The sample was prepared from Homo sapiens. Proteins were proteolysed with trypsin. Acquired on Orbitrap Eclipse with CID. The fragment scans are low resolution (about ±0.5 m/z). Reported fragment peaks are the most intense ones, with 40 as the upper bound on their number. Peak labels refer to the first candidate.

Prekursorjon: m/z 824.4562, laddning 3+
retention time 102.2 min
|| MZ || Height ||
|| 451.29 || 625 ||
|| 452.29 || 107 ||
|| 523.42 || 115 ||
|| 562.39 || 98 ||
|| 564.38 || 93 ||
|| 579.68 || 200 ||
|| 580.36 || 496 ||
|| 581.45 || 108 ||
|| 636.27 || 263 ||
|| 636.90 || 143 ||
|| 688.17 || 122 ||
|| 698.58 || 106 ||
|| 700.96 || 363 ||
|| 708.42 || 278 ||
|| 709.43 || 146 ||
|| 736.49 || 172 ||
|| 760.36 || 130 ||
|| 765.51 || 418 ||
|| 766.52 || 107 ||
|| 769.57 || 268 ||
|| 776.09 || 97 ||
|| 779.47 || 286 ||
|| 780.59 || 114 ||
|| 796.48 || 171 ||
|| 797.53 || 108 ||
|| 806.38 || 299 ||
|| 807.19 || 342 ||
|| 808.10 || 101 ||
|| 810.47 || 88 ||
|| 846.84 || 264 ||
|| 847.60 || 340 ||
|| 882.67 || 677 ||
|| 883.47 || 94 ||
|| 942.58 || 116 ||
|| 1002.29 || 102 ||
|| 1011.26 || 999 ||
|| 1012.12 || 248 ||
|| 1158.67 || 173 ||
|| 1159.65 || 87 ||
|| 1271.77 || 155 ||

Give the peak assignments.
mz,ion
451.29,y1 +K(tmtpro)
580.36,y2 +E
708.42,y3 +Q
779.47,y4 +A
942.58,y5 +Y
807.19,y11^2
760.36,b5
523.42,b8^2 +VDA
1158.67,b9 +L
1271.77,b10 +L
636.27,b10^2
700.96,b11^2 +E
765.51,b12^2 +E
846.84,b13^2 +Y
882.67,b14^2 +A
1011.26,b16^2 +QE
562.39,y2-H2O
452.29,y1 iso1
581.45,y2 iso1
709.43,y3 iso1
780.59,y4 iso1
1159.65,b9 iso1

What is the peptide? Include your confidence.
{"(tmtpro)-VLGGEVDALLEEYAQEK(tmtpro)": 0.99}

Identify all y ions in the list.
y1, y2, y3, y4, y5 and y11.

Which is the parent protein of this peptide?
RecQ-mediated genome instability protein 1 (RMI1, Q9H9A7), residues 189 to 205.